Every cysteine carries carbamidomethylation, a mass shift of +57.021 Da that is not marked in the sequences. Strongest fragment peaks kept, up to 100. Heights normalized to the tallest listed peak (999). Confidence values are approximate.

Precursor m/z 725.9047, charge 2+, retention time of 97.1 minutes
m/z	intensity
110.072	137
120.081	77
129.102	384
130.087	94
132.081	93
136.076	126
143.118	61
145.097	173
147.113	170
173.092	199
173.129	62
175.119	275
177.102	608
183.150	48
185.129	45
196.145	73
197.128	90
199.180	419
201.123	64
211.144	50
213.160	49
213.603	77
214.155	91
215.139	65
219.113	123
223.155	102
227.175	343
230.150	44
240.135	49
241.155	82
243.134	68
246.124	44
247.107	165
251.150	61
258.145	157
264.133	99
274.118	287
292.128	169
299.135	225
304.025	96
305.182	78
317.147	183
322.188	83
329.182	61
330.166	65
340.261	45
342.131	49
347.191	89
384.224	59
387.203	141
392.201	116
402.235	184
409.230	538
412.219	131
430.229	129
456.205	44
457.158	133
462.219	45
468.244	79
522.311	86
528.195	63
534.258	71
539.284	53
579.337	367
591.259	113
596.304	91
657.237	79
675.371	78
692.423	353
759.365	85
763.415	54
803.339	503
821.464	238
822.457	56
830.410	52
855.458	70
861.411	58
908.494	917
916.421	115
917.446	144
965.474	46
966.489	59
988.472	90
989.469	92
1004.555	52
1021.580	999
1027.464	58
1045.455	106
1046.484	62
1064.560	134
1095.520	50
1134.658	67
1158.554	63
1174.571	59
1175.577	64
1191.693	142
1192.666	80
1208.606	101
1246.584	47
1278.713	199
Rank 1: TASGILSELGLPHR (near certain, 99%)
Modifications: none
Formula: C63H107N19O20
Theoretical neutral mass: 1449.7940 Da
Precursor mass error: +0.6 ppm
Cleavages seen: 12 of 13
Source protein: Serine--tRNA ligase (serS, A0AAI8MNJ8)
Residues: 315-328
Taxon: Helicobacter cinaedi
Order taken from the database: P12-H13
Peak annotations: H immonium at 110.072, a2 at 145.097, b2 at 173.092, int LS-CO at 173.129, y1 at 175.119, int LP-CO at 183.150, int LS at 201.123, int LP at 211.144, int EL-CO at 215.139, int SGI-H2O at 240.135, int EL at 243.134, int SGI at 258.145, b4-H2O at 299.135, b4 at 317.147, int ASGI at 329.182, int LSE at 330.166, y3-NH3 at 392.201, y7-H2O++ at 402.235, y3 at 409.230, b5-H2O at 412.219, b5 at 430.229, y4 at 522.311, y5 at 579.337, y13++ at 675.371, y6 at 692.423, y7 at 821.464, y8 at 908.494, y9-NH3 at 1004.555, y9 at 1021.580, y10 at 1134.658, y11 at 1191.693, y12 at 1278.713
Likely co-fragmented peptide: ILLLSDTDKSVASAYGAYGTK (3+), giving y1 at 147.113, b2 at 227.175, y3 at 305.182, b3 at 340.261, y4 at 468.244, y5 at 539.284, y6 at 596.304, y7 at 759.365, y10 at 988.472, y12 at 1174.571

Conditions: In terms of species, the sample is from Helicobacter cinaedi CCUG 18818 = ATCC BAA-847. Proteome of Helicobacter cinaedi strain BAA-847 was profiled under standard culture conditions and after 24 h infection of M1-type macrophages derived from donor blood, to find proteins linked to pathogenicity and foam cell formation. The sample: strain: ATCC BAA-847. Enzyme used for proteolysis: trypsin. The spectra were recorded on Q Exactive HF.